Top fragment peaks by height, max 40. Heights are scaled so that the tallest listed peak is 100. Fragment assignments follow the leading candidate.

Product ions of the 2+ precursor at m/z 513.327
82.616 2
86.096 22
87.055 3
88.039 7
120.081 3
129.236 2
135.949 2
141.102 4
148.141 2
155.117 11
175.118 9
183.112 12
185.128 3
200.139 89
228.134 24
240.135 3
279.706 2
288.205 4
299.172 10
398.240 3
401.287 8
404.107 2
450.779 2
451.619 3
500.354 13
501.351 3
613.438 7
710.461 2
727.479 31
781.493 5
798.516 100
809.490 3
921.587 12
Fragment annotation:
175.118	y1+
288.205	y2+
401.287	y3+
500.354	y4+
613.438	y5+
727.479	y6+
798.516	y7+
228.134	b2+
299.172	b3+
710.461	y6-NH3+
781.493	y7-NH3+
87.055	a1+
200.139	a2+
185.128	internal IA
398.240	internal ANLV
86.096	immonium L/I
First choice: NIANLVLLR (firm)
Modified residues: none; Calculated mass: 1024.6393 Da; Cleavages seen: 7 of 8; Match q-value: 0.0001; Stretches of unproven order: N1-I2

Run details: The sample comes from Arabidopsis thaliana. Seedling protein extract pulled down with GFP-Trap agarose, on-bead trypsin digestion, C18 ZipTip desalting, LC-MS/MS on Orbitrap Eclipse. Experimental condition: material: seedlings; time: 1 week old; genotype: wild type; treatment: GFP-Trap pull-down; extract: GFP-Trap immunoprecipitate, on-bead digest. The digesting enzyme was trypsin. Instrument: Orbitrap Eclipse, HCD.